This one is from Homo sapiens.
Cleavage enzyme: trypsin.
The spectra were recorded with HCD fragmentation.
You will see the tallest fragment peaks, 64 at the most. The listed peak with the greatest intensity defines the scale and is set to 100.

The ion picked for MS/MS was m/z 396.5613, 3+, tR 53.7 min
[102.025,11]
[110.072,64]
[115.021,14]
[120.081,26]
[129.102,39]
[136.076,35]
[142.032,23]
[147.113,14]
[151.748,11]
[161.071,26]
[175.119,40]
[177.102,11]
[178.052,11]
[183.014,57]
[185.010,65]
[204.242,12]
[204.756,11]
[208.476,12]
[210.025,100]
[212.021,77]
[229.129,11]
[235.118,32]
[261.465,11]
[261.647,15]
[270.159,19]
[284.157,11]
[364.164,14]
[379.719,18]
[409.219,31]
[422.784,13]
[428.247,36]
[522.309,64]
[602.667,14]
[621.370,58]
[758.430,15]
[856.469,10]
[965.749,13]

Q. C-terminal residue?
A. Arginine, R.

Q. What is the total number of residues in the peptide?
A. Residue count: 10.

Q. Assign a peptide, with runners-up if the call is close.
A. KGFPHVIYAR
Conf.: 99%

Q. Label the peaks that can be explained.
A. 175.119 y1, 409.219 y3, 522.309 y4, 621.370 y5, 758.430 y6, 379.719 y6 2+, 428.247 y7 2+, 284.157 b5 2+, 229.129 y2-NH3, 110.072 imm. H, 120.081 imm. F, 136.076 imm. Y

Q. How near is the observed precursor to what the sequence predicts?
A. The calculated m/z is 396.5610, so the error is +0.8 ppm.

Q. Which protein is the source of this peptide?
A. Mothers against decapentaplegic homolog 4 (SMAD4, Q13485), residues 88 to 97.

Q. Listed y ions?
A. y1, y3, y4, y5, y6 and y7.